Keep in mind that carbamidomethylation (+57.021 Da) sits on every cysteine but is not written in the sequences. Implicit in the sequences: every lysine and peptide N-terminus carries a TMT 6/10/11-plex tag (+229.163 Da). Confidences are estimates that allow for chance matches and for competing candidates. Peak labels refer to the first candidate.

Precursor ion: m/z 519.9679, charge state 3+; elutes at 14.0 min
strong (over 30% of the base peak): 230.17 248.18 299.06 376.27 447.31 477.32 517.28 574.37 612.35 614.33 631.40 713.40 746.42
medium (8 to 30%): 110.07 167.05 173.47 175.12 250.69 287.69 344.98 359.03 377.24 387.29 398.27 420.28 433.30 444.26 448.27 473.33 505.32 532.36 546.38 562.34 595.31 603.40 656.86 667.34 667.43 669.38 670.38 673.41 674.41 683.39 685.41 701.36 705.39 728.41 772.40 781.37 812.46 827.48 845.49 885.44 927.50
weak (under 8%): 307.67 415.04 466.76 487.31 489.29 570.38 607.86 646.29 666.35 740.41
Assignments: [(517.28, "b3"), (713.40, "b5"), (376.27, "y1"), (230.17, "tag ion"), (631.40, "y4"), (746.42, "y5"), (574.37, "y3"), (477.32, "y2"), (614.33, "b4"), (685.41, "a5"), (287.69, "y3(2+)"), (728.41, "y5-H2O"), (927.50, "b7"), (827.48, "y6-H2O"), (845.49, "y6"), (489.29, "a3")]
Best hit: ASEPVVDGPTK [firm]
Chemical formula: C63[13C]8H118N14[15N]2O22
Precursor mass error: +0.2 ppm
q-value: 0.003
From protein: Meiotic expression up-regulated protein 6 PH domain-containing protein (CTHT_0073550, G0SHV9)
Protein positions: 157-167
Species: Chaetomium thermophilum
Precursor neutral mass: 1556.882 Da

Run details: organism=Thermochaetoides thermophila. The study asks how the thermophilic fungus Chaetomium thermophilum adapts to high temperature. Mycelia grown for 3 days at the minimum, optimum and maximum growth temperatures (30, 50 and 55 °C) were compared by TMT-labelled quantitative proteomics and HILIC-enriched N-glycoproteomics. Sample conditions: strain: CGMCC 3.17990; material: mycelium; medium: CCM medium; time: 3 days growth; temperature: 30, 50 and 55 °C mixed in one TMT set; fraction: 9. The sample was digested using trypsin. Measured on Q Exactive Plus (HCD).